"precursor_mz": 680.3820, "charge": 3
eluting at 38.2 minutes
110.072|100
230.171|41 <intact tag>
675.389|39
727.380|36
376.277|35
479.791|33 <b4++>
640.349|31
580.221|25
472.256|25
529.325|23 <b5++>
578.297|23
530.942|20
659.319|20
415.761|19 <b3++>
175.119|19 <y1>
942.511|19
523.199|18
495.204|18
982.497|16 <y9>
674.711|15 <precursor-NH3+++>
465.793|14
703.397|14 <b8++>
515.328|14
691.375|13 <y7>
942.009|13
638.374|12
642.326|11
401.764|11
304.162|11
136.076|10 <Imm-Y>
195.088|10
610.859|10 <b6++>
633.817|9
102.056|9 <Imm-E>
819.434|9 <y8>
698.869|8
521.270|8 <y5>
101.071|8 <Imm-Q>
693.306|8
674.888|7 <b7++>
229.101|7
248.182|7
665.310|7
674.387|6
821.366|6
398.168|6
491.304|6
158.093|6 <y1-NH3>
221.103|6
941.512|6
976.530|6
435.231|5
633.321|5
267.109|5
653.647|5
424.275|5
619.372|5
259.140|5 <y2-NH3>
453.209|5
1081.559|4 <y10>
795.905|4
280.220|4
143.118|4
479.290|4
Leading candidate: [+229.1629]-K[+229.1629]NEQVYQGLSSATR [very high, 99%]
Modified residues: a TMT 6/10/11-plex tag on the N-terminus and a TMT 6/10/11-plex tag on K1
Theoretical neutral mass: 2038.1213 Da
Intensity explained: 30%
Cleavages seen: 8 of 13
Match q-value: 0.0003
Protein's organism: Oreochromis niloticus
Neutral mass: 2038.124 Da
Residues the ladder does not order: K1-E3, S10-T13

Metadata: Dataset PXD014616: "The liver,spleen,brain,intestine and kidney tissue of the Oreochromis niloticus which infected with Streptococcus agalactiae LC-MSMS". Sample from Oreochromis niloticus niloticus. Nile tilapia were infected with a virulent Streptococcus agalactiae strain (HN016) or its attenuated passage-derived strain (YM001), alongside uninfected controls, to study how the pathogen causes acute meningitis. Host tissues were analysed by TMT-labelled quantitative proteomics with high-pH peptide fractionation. The sample: fraction: 5. The digesting enzyme was trypsin. Instrument: Q Exactive, HCD.